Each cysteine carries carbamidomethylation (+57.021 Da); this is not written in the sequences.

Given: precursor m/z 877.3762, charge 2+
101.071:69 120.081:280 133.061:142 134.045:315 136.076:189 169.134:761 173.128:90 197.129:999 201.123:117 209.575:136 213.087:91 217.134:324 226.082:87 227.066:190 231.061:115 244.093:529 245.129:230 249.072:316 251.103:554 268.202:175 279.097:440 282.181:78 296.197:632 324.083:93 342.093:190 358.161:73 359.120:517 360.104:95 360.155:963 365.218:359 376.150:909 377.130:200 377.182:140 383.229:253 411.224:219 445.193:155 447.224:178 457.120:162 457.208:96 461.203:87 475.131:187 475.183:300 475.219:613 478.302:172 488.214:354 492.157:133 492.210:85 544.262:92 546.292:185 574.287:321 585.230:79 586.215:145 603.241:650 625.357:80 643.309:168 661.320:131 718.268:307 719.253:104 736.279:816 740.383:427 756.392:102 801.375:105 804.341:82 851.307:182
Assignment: DYPVVSIEDPFDQDD (confidence 99%)
Elemental formula: C77H108N16O31; Backbone bonds with an ion: 11 of 14; Observed mass: 1752.738 Da; Order taken from the database: D1-Y2, I7-E8, P10-F11
Identified fragments: 101.071 imm. Q, 120.081 imm. F, 134.045 y1, 136.076 imm. Y, 169.134 int(PV-CO), 173.128 int(SI-CO), 197.129 int(PV), 201.123 int(SI), 213.087 int(DP), 217.134 int(PF-CO), 231.061 y2-H2O, 244.093 int(DQ), 245.129 int(PF), 249.072 y2, 251.103 a2, 279.097 b2, 296.197 int(PVV), 358.161 int(IED), 359.120 y3-H2O, 360.104 y3-NH3, 360.155 int(DPF), 376.150 b3, 377.130 y3, 383.229 int(PVVS), 445.193 int(SIED), 447.224 a4, 457.208 b4-H2O, 475.131 y4-NH3, 475.183 int(DPFD), 475.219 b4, 488.214 int(PFDQ), 492.157 y4, 546.292 a5, 574.287 b5, 603.241 int(PFDQD), 625.357 int(PVVSIE), 643.309 b6-H2O, 661.320 b6, 718.268 y6-H2O, 719.253 y6-NH3, 736.279 y6, 756.392 b7-H2O, 851.307 y7

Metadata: The specimen is from Homo sapiens. Sample details: material: T lymphocyte nuclei; silac mix: resting vs IL-2 stimulated 5 min. Peptide fragmentation: HCD.